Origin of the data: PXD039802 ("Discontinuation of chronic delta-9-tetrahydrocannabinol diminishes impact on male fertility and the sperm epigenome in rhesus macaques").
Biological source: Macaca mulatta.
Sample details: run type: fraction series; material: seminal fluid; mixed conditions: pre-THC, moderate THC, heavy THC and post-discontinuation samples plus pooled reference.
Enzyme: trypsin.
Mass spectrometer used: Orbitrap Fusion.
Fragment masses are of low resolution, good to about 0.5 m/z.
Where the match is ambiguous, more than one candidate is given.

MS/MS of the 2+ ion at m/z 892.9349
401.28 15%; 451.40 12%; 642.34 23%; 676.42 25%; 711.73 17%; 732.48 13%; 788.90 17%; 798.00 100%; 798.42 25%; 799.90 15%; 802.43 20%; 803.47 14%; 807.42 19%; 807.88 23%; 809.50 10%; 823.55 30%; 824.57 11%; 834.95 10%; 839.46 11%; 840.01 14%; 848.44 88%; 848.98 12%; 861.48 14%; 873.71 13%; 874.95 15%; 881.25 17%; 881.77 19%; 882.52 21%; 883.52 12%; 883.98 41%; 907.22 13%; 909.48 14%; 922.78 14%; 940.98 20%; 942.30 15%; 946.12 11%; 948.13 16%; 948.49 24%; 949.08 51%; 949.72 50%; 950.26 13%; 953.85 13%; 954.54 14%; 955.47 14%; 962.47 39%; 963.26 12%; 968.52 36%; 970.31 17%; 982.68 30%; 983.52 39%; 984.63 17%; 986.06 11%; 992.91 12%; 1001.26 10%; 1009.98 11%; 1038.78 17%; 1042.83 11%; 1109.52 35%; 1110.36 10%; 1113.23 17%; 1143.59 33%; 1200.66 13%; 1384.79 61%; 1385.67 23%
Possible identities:
1. [TMTpro]-SQGVFC[Carbamidomethyl]C[Carbamidomethyl]GPSPLTA: 0.90
PTMs: a TMTpro tag on the N-terminus, carbamidomethylation on C6 and carbamidomethylation on C7
Molecular formula: C70[13C]7H122N18[15N]2O24S2
Precursor mass error: -0.3 ppm
Intensity explained: 31%
Bonds covered: 6 of 13
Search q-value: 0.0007
Measured neutral mass: 1783.855 Da
Peptide ends: one end was not made by the enzyme
Order not shown by the fragments: S1-V4, P9-S10, P11-A14
Peak identities:
401.28 15% "y4"; 451.40 12% "unassigned"; 642.34 23% "y7"; 676.42 25% "b4"; 711.73 17% "unassigned"; 732.48 13% "unassigned"; 788.90 17% "unassigned"; 798.00 100% "unassigned"; 798.42 25% "unassigned"; 799.90 15% "unassigned"; 802.43 20% "y8"; 803.47 14% "unassigned"; 807.42 19% "unassigned"; 807.88 23% "unassigned"; 809.50 10% "unassigned"; 823.55 30% "b5"; 824.57 11% "b5 M+1"; 834.95 10% "unassigned"; 839.46 11% "unassigned"; 840.01 14% "unassigned"; 848.44 88% "unassigned"; 848.98 12% "unassigned"; 861.48 14% "unassigned"; 873.71 13% "unassigned"; 874.95 15% "unassigned"; 881.25 17% "unassigned"; 881.77 19% "unassigned"; 882.52 21% "unassigned"; 883.52 12% "unassigned"; 883.98 41% "prec-H2O^2+"; 907.22 13% "unassigned"; 909.48 14% "unassigned"; 922.78 14% "unassigned"; 940.98 20% "unassigned"; 942.30 15% "unassigned"; 946.12 11% "unassigned"; 948.13 16% "unassigned"; 948.49 24% "unassigned"; 949.08 51% "unassigned"; 949.72 50% "unassigned"; 950.26 13% "unassigned"; 953.85 13% "unassigned"; 954.54 14% "unassigned"; 955.47 14% "unassigned"; 962.47 39% "y9"; 963.26 12% "unassigned"; 968.52 36% "unassigned"; 970.31 17% "unassigned"; 982.68 30% "unassigned"; 983.52 39% "b6"; 984.63 17% "b6 M+1"; 986.06 11% "unassigned"; 992.91 12% "unassigned"; 1001.26 10% "unassigned"; 1009.98 11% "unassigned"; 1038.78 17% "unassigned"; 1042.83 11% "unassigned"; 1109.52 35% "y10"; 1110.36 10% "y10 M+1"; 1113.23 17% "unassigned"; 1143.59 33% "b7"; 1200.66 13% "b8"; 1384.79 61% "b10"; 1385.67 23% "b10 M+1"